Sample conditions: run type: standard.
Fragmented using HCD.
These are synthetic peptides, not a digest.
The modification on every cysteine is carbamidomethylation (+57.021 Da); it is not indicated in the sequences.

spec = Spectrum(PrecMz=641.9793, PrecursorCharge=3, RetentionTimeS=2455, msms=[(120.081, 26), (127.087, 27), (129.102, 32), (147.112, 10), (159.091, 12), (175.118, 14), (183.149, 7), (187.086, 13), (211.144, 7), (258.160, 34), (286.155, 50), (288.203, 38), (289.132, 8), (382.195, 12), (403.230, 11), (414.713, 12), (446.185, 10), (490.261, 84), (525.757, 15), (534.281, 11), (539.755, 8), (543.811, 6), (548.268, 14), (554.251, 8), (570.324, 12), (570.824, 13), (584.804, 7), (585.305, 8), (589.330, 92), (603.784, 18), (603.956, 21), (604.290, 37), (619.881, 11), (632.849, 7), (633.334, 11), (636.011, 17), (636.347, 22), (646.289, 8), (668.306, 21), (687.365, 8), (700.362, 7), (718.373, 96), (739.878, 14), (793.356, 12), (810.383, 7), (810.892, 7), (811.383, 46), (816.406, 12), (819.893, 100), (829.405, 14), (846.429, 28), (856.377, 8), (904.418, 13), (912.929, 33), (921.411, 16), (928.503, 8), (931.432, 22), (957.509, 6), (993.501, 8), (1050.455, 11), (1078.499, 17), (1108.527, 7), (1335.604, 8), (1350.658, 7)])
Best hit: VWCKLEDFQEVSDLR, probability 99%
Mods: only the fixed ones | Monoisotopic mass: 1922.9196 Da | Precursor mass error: -1.9 ppm | Share of listed intensity explained: 69% | Bond coverage: 14 of 14 | Neutral mass: 1922.916 Da | Residues the ladder does not order: none
Assigned peaks:
y13^2: 819.893
y6: 718.373
y5: 589.330
y4: 490.261
b2: 286.155
y13-NH3^2: 811.383
y2: 288.203
a2: 258.160
y14^2: 912.929
y7: 846.429
imm F: 120.081
b7: 931.432
b10^2: 668.306
b9^2: 603.784
b8: 1078.499
y7-NH3: 829.405
y1: 175.118
y12^2: 739.878
y14-NH3^2: 904.418
imm W: 159.091
b6: 816.406
y7-H2O^2: 414.713
y3: 403.230
b3: 446.185
int CK: 289.132
b5: 687.365
b10: 1335.604
y8: 993.501
b8^2: 539.755
y13-H2O^2: 810.892
y6-H2O: 700.362
y11: 1350.658
y9: 1108.527